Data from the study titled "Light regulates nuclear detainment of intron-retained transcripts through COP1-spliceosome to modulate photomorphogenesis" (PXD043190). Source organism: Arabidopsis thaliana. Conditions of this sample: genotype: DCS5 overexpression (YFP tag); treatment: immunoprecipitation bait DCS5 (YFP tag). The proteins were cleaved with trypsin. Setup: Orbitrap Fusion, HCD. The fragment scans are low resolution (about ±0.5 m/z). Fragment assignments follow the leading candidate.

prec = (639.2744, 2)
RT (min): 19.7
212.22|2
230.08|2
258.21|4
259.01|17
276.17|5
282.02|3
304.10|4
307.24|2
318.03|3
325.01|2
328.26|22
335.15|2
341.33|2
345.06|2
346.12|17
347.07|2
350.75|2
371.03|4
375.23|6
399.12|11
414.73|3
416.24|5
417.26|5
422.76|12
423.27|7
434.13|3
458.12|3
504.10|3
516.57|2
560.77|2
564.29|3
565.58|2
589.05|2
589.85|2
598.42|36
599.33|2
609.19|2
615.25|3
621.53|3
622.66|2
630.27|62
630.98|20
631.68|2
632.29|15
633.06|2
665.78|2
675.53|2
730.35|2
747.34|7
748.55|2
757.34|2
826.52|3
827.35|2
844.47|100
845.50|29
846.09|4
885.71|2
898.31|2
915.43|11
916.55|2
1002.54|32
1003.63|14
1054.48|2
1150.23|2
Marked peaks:
y2 304.10
y3 375.23
y5 632.29
y6 747.34
y7 844.47
y7^2 422.76
y8 915.43
y9 1002.54
b2 276.17
b4 434.13
y5-NH3 615.25
y7-H2O 826.52
b2-H2O 258.21
b2-NH3 259.01
b3-NH3 346.12
b4-H2O 416.24
b4-NH3 417.26
precursor-H2O^2 630.27
y7 iso1 845.50
y8 iso1 916.55
y9 iso1 1003.63
Leading candidate: QM[Oxidation]SAPDQEAER [99%]
Modifications: oxidation on M2
Elemental formula: C49H80N16O22S
Explained intensity: 66%
Bond coverage: 7 of 10
Precursor neutral mass: 1276.534 Da